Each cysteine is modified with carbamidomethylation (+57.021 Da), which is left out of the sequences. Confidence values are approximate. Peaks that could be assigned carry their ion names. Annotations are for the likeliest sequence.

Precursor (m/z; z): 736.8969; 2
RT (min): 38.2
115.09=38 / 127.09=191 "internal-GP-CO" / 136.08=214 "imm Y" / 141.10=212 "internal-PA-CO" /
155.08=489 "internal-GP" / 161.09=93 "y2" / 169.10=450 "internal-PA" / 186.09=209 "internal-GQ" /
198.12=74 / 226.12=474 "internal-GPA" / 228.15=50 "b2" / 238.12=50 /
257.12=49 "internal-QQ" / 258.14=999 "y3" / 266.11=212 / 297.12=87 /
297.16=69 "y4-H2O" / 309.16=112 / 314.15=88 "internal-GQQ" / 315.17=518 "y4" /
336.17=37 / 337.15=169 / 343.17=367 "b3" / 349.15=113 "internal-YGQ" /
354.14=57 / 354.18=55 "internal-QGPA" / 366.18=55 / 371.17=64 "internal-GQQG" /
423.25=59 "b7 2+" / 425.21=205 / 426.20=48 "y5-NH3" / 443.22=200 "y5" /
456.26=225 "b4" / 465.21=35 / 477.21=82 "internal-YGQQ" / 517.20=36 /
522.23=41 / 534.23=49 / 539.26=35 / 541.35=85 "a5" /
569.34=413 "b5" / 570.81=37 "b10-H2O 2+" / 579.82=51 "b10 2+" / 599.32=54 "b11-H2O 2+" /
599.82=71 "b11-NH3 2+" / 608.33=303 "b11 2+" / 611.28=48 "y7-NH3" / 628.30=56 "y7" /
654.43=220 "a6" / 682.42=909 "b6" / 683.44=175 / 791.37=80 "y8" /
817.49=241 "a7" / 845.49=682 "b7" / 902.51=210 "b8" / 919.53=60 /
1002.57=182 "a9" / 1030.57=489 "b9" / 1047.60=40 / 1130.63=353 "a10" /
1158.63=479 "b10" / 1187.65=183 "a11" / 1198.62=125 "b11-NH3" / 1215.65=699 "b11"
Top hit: RADILLYGQQGPAA
Estimated confidence: 99%
Close rivals: none
Calculated mass: 1471.7783 Da; Error: +0.6 ppm; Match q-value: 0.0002; Source protein: Soluble lytic murein transglycosylase SdpA (sdpA, A0A0H3C7P1); Protein positions: 209-222; Taxon: Caulobacter vibrioides; Measured neutral mass: 1471.779 Da; Specificity: one end was not made by the enzyme; Residues whose order the peaks leave open: R1-A2

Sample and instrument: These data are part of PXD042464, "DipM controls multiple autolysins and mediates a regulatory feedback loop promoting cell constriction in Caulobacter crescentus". Sample: Caulobacter vibrioides. The sample: strain: NA1000 derivative; material: cells; extract: anti-FLAG co-immunoprecipitation after formaldehyde crosslinking. Enzyme used for proteolysis: trypsin. Recorded with HCD fragmentation (instrument: Q Exactive Plus).